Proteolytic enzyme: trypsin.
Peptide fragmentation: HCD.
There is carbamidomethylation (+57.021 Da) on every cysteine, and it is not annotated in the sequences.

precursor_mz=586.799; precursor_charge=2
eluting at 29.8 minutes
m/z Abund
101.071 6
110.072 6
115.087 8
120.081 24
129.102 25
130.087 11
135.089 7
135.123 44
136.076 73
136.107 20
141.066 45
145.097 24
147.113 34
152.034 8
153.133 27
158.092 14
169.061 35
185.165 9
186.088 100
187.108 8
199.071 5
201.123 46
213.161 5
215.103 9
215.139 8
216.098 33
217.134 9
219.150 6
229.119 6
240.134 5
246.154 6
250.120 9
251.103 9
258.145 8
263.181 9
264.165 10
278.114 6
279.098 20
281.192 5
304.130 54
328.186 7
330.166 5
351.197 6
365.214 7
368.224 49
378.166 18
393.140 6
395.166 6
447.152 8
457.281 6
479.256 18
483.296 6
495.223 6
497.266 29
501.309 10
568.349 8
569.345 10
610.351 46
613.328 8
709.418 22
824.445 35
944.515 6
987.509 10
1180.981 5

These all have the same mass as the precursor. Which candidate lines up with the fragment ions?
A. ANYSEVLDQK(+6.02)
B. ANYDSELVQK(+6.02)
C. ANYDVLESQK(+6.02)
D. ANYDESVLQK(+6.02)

It is C, ANYDVLESQK(+6.02). b and y ions that find a matching peak: 5 for A, 6 for B, 9 for C and 6 for D.

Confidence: 99%
Peak identities: y1 +K(+6.02) = 153.133 | y2 +Q = 281.192 | y3 +S = 368.224 | y4 +E = 497.266 | y5 +L = 610.351 | y6 +V = 709.418 | y7 +D = 824.445 | y8 +Y = 987.509 | b2 +AN = 186.088 | y1-H2O = 135.123 | y1-NH3 = 136.107 | y2-H2O = 263.181 | y2-NH3 = 264.165 | y3-NH3 = 351.197 | y4-H2O = 479.256 | b2-NH3 = 169.061 | b4-NH3 = 447.152 | a2 = 158.092 | internal-VL-CO = 185.165 | internal-DV-CO = 187.108 | internal-VL = 213.161 | internal-DV = 215.103 | internal-SQ = 216.098 | internal-NY-CO = 250.120 | internal-YD-CO = 251.103 | internal-NY = 278.114 | internal-YD = 279.098 | internal-DVL = 328.186 | internal-LES = 330.166 | internal-YDV = 378.166 | internal-NYD = 393.140 | Q immonium = 101.071 | Y immonium = 136.076